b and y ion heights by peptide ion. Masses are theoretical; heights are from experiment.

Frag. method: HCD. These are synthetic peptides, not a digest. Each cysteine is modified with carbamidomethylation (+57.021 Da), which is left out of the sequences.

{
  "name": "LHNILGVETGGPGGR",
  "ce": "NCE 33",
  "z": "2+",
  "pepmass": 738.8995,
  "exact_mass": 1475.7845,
  "ms2": [[175.119,40,"y1"],[251.150,92,"b2"],[365.193,75,"b3"],[386.215,4,"y4"],[443.236,6,"y5"],[478.277,34,"b4"],[500.258,7,"y6"],[500.265,7,"y11²⁺"],[591.361,9,"b5"],[601.305,14,"y7"],[682.357,19,"y14²⁺"],[730.348,20,"y8"],[747.451,4,"b7"],[829.416,14,"y9"],[886.438,99,"y10"],[999.522,100,"y11"],[1112.606,39,"y12"],[1226.649,95,"y13"]]
}

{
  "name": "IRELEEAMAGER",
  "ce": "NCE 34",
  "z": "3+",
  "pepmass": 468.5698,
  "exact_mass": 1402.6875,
  "ms2": [[175.119,63,"y1"],[181.095,2,"y3²⁺"],[216.614,2,"y4²⁺"],[270.192,5,"b2"],[304.162,5,"y2"],[321.184,2,"b5²⁺"],[361.183,47,"y3"],[399.235,11,"b3"],[432.220,100,"y4"],[512.319,17,"b4"],[563.261,53,"y5"],[634.298,20,"y6"],[641.362,34,"b5"],[763.340,5,"y7"],[770.404,65,"b6"],[841.441,45,"b7"],[972.482,6,"b8"]]
}

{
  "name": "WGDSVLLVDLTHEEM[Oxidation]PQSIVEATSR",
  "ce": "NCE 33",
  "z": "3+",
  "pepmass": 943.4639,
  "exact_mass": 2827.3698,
  "ms2": [[175.119,27,"y1"],[244.108,7,"b2"],[262.151,6,"y2"],[359.135,19,"b3"],[363.199,8,"y3"],[434.236,29,"y4"],[446.167,10,"b4"],[544.291,5,"y10²⁺"],[545.235,5,"b5"],[563.278,20,"y5"],[658.320,7,"b6"],[662.347,31,"y6"],[771.404,4,"b7"],[775.431,12,"y7"],[815.380,14,"y14²⁺"],[862.463,31,"y8"],[865.904,5,"y15²⁺"],[922.446,10,"y16²⁺"],[979.960,8,"y17²⁺"],[990.521,5,"y9"],[1029.494,8,"y18²⁺"],[1086.036,12,"y19²⁺"],[1087.574,100,"y10"],[1133.557,5,"b20²⁺"],[1142.578,17,"y20²⁺"],[1192.112,3,"y21²⁺"],[1234.610,11,"y11"],[1235.628,6,"y22²⁺"],[1321.653,7,"y24²⁺"],[1363.652,13,"y12"],[1492.695,15,"y13"],[1629.754,8,"y14"]]
}

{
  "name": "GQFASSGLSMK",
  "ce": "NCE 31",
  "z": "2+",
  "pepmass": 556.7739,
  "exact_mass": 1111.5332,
  "ms2": [[147.113,12,"y1"],[186.087,100,"b2"],[278.153,9,"y2"],[333.156,19,"b3"],[365.185,20,"y3"],[404.193,2,"b4"],[478.269,4,"y4"],[491.225,1,"b5"],[535.291,12,"y5"],[578.257,1,"b6"],[622.323,10,"y6"],[709.355,46,"y7"],[748.362,2,"b8"],[780.392,32,"y8"],[927.460,55,"y9"],[966.435,1,"b10"]]
}

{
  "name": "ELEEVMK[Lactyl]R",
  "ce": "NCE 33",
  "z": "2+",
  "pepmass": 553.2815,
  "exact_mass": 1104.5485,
  "ms2": [[175.119,41,"y1"],[243.134,26,"b2"],[303.176,6,"y4²⁺"],[372.177,5,"b3"],[375.235,30,"y2"],[466.226,17,"b7²⁺"],[501.219,2,"b4"],[506.276,100,"y3"],[605.344,74,"y4"],[734.387,70,"y5"],[863.429,87,"y6"],[976.513,3,"y7"]]
}

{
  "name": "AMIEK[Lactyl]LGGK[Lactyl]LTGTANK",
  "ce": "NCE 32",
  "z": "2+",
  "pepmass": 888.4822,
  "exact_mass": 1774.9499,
  "ms2": [[147.113,97,"y1"],[203.085,81,"b2"],[261.156,70,"y2"],[316.169,52,"b3"],[332.193,23,"y3"],[433.241,21,"y4"],[445.212,31,"b4"],[490.262,52,"y5"],[591.310,35,"y6"],[645.328,27,"b5"],[666.380,3,"y12²⁺"],[672.366,3,"b12²⁺"],[704.394,27,"y7"],[758.408,17,"b14²⁺"],[758.412,17,"b6"],[872.455,4,"b8"],[904.510,3,"y8"],[961.531,24,"y9"],[1018.553,100,"y10"],[1072.571,6,"b9"],[1131.637,91,"y11"],[1331.753,20,"y12"],[1460.796,4,"y13"],[1629.852,11,"b15"]]
}

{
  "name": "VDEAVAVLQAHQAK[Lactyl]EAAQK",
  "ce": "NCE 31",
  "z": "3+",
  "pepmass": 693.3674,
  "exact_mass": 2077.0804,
  "ms2": [[147.113,23,"y1"],[215.103,100,"b2"],[275.171,18,"y2"],[344.145,52,"b3"],[346.208,19,"y3"],[415.182,69,"b4"],[417.246,19,"y4"],[473.254,1,"y8²⁺"],[514.251,9,"b5"],[541.783,10,"y9²⁺"],[546.288,13,"y5"],[577.302,8,"y10²⁺"],[585.288,13,"b6"],[631.330,1,"b12²⁺"],[641.331,12,"y11²⁺"],[684.356,4,"b7"],[697.873,44,"y12²⁺"],[746.404,6,"y6"],[747.407,38,"y13²⁺"],[766.907,1,"b14²⁺"],[782.926,91,"y14²⁺"],[797.440,1,"b8"],[817.441,16,"y7"],[832.460,41,"y15²⁺"],[867.979,24,"y16²⁺"],[902.465,1,"b17²⁺"],[925.499,2,"b9"],[932.500,18,"y17²⁺"],[945.500,16,"y8"],[990.013,17,"y18²⁺"],[996.536,1,"b10"],[1082.559,22,"y9"],[1153.596,18,"y10"],[1281.655,10,"y11"],[1394.739,11,"y12"],[1493.807,2,"y13"],[1564.844,1,"y14"]]
}

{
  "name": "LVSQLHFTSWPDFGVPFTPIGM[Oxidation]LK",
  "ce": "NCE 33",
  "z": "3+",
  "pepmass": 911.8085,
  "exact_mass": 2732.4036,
  "ms2": [[147.113,5,"y1"],[213.160,9,"b2"],[260.197,3,"y2"],[337.699,6,"y6²⁺"],[407.232,4,"y3"],[428.250,4,"b4"],[464.254,12,"y4"],[510.283,11,"y9²⁺"],[541.334,3,"b5"],[674.391,51,"y6"],[678.393,10,"b6"],[775.438,27,"y7"],[808.399,4,"b14²⁺"],[825.462,15,"b7"],[922.507,11,"y8"],[926.509,14,"b8"],[1013.541,12,"b9"],[1019.559,100,"y9"],[1175.649,4,"y11"],[1199.621,17,"b10"],[1411.700,6,"b12"],[1615.790,12,"b14"],[1714.859,5,"b15"]]
}

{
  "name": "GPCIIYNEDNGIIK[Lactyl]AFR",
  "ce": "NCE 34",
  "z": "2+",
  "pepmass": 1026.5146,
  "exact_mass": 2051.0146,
  "ms2": [[155.081,10,"b2"],[175.119,21,"y1"],[315.112,15,"b3"],[322.187,7,"y2"],[393.224,12,"y3"],[428.196,11,"b4"],[593.341,20,"y4"],[706.425,18,"y5"],[819.509,5,"y6"],[876.530,13,"y7"],[990.573,50,"y8"],[998.004,3,"y16²⁺"],[1062.456,3,"b9"],[1105.600,26,"y9"],[1234.643,26,"y10"],[1348.686,55,"y11"],[1511.749,100,"y12"],[1624.833,50,"y13"],[1737.917,11,"y14"]]
}

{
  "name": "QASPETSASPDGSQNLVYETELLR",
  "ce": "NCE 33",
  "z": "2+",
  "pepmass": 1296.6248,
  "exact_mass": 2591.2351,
  "ms2": [[175.119,34,"y1"],[200.103,12,"b2"],[287.135,12,"b3"],[288.203,11,"y2"],[401.287,16,"y3"],[530.330,13,"y4"],[631.377,33,"y5"],[760.420,21,"y6"],[923.483,80,"y7"],[1022.552,35,"y8"],[1135.636,29,"y9"],[1249.679,19,"y10"],[1377.737,14,"y11"],[1464.769,12,"y12"],[1521.791,47,"y13"],[1733.870,100,"y15"],[1820.902,47,"y16"],[1978.972,13,"y18"]]
}